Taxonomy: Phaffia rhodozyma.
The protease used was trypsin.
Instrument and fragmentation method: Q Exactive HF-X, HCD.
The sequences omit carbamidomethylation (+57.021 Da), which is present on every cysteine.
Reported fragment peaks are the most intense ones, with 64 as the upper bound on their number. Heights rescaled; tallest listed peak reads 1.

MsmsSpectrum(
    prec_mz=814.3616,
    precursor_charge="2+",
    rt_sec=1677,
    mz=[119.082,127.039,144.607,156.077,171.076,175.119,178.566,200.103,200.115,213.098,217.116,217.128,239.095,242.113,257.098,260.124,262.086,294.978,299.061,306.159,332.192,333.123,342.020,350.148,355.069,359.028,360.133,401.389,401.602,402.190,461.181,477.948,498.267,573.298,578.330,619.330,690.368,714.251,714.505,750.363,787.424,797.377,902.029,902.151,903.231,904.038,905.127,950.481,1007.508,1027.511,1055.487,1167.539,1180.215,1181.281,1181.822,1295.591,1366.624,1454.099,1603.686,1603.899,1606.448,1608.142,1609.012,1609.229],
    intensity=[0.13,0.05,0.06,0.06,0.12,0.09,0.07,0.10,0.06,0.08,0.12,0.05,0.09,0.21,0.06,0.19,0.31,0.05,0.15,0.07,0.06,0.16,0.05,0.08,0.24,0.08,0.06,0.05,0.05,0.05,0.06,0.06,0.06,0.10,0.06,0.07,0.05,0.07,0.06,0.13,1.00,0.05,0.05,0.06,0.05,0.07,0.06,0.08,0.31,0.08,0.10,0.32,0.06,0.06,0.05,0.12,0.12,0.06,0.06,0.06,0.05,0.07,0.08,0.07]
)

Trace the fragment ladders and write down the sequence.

Precursor neutral mass is 1626.709 Da (m/z 814.3616, charge state 2+).

Starting from water plus a proton (19.018), the y series reads from the C-terminus:
y1 175.119: +156.101 = R
y2 306.159: +131.040 = M
y 619.330: +313.171 = an unresolved gap
y 690.368: +71.038 = A
y 787.424: +97.056 = P
y 950.481: +163.057 = Y
y 1007.508: +57.027 = G
y 1167.539: +160.031 = C(+57.02)
y 1295.591: +128.052 = Q
y 1366.624: +71.033 = A
Last y ion to MH+: 261.09 = a gap that could be C(+57.02) + T, or F + N, or M(+15.99) + N

Reading the b ions from the N-terminus, with a proton (1.007) as the start:
b2 262.086: +261.079 = a gap that could be C(+57.02) + T, or M(+15.99) + N
b3 333.123: +71.037 = A
b4 461.181: +128.058 = Q

These steps get as far as {261.079}AQCGYPA{313.171}MR, leaving the gaps open.

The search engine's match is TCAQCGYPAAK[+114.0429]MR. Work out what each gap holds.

261.079: TC[+57.0215], 261.078 by calculation
313.171: AK[+114.0429], 313.175 by calculation
The whole peptide comes to 1626.707 Da, against 1626.709 measured.

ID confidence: 0.99
Peak labels: 175.119: y1; 306.159: y2; 619.330: y4; 690.368: y5; 787.424: y6; 950.481: y7; 1007.508: y8; 1167.539: y9; 1295.591: y10; 1366.624: y11; 262.086: b2; 333.123: b3; 461.181: b4; 200.103: internal AQ; 360.133: internal CAQ